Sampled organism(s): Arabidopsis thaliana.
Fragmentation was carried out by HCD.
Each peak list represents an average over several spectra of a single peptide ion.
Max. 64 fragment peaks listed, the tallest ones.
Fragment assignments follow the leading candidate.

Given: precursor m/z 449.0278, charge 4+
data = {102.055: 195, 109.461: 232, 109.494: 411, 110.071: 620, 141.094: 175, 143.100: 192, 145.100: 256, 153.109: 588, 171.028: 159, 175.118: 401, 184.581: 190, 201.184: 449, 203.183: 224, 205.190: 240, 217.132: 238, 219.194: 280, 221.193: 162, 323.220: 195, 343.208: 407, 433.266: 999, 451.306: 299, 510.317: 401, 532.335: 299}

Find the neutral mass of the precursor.
The expression (m/z − 1.00728) × 4 evaluates to 1792.082 Da.

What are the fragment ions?
y1 +R (175.118), y3 +PA (343.208), y6++ +PFK(+304.21) (510.317), b1 +(+304.21)-Q (433.266), b2 +V (532.335), immonium E (102.055)

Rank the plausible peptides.
(+304.21)-QVEIPFK(+304.21)PAR
Probability: 99%

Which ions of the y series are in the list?
y1, y3 and y6.

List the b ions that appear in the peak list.
b1 and b2.

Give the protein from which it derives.
Aconitate hydratase 1 (ACO1, Q42560), residues 77 to 86; it is shared, with other genes numbering 1.

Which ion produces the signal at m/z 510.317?
m/z 510.317 is labelled y6++, which refers to the last 6 residues (PFKPAR), charge 2+.